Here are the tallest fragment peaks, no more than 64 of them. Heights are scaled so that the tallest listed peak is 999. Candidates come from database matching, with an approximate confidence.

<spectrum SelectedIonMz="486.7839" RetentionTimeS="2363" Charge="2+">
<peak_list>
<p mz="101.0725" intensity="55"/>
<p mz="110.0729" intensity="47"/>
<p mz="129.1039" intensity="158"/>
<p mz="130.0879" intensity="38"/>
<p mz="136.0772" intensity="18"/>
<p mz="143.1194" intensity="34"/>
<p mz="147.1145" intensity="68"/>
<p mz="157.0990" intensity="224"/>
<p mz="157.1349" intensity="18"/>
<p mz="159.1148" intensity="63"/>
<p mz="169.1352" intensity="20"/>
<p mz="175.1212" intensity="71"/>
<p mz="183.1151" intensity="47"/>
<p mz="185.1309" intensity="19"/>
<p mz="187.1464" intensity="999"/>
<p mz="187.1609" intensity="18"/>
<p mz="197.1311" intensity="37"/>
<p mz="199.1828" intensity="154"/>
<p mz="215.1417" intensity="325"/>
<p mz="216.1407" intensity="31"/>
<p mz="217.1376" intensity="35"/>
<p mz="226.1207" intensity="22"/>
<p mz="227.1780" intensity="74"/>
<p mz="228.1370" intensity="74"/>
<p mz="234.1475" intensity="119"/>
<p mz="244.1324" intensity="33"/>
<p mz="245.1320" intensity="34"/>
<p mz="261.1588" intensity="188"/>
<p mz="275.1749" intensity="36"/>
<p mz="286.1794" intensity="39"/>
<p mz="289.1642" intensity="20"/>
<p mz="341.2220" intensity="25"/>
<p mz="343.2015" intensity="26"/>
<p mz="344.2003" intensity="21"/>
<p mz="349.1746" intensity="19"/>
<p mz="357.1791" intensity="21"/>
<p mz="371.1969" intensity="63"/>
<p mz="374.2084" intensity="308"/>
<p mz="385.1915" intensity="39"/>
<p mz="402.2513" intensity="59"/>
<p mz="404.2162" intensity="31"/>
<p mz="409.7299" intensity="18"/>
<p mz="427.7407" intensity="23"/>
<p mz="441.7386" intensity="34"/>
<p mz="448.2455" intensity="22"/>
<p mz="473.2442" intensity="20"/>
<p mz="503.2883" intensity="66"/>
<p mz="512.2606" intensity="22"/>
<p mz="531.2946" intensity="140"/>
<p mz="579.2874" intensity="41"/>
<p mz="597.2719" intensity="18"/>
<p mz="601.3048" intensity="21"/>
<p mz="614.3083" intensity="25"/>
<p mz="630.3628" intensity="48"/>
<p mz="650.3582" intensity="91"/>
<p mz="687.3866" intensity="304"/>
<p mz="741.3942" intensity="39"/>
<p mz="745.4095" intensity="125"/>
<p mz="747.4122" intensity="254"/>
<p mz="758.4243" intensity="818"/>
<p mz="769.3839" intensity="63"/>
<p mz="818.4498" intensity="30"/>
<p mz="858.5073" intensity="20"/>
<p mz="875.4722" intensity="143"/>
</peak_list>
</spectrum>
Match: TLAGVELNR
Estimated confidence: very strong
Modifications: none | Calculated mass: 971.5400 Da | Precursor mass error: +13.6 ppm | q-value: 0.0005 | Neutral mass: 971.553 Da | Peptide ends: one end was not made by the enzyme
Fragment matches: int. GV-CO = 129.10, int. GV = 157.10, int. LA-CO = 157.13, y_1 = 175.12, int. LA = 185.13, a_2 = 187.15, b_2-H2O = 197.13, b_2 = 215.14, int. LN = 228.14, b_3 = 286.18, y_2 = 289.16, int. LAGV = 341.22, b_4 = 343.20, y_6++ = 344.20, int. ELN = 357.18, y_3 = 402.25, y_8-NH3++ = 427.74, y_4 = 531.29, y_5 = 630.36, y_6 = 687.39, y_7-NH3 = 741.39, y_7 = 758.42

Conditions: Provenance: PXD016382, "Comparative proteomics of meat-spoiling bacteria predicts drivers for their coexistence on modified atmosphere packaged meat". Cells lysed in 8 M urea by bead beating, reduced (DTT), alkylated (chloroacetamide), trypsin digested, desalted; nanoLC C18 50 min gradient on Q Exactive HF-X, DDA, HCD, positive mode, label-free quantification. Sample conditions: material: bacterial cells; medium: meat simulation medium; time: exponential growth phase. Protein digestion was performed with trypsin. Tandem mass spectra were obtained on Q Exactive HF-X by means of HCD fragmentation.